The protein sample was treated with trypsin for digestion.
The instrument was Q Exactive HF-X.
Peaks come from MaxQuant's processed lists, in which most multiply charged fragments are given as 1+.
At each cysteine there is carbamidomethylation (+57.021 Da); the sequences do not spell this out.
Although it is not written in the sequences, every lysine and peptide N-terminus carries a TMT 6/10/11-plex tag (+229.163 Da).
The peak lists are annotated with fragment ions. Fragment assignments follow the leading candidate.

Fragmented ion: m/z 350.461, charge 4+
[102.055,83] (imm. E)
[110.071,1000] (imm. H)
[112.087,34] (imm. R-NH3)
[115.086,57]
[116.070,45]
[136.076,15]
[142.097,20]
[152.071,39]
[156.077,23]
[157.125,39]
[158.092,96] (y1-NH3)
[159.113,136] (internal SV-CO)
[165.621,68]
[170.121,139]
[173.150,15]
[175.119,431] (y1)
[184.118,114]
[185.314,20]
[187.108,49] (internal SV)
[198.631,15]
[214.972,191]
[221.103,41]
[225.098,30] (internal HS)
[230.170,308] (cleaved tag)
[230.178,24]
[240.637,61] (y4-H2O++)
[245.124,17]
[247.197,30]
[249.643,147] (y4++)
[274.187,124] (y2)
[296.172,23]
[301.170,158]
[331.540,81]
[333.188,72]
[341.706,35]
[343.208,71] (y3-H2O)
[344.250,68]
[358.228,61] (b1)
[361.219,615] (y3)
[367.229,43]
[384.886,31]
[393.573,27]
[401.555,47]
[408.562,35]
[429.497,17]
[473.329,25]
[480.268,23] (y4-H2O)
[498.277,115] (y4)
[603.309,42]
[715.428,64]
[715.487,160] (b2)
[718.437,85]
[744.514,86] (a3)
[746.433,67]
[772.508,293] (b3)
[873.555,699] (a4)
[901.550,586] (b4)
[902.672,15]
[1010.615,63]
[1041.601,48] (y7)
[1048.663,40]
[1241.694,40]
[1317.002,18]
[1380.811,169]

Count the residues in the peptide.
It has 8 residues.

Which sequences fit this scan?
QKGEHSVR - high

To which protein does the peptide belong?
Supervillin (SVIL, O95425), residues 1797 to 1804.

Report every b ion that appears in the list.
b1, b2, b3 and b4.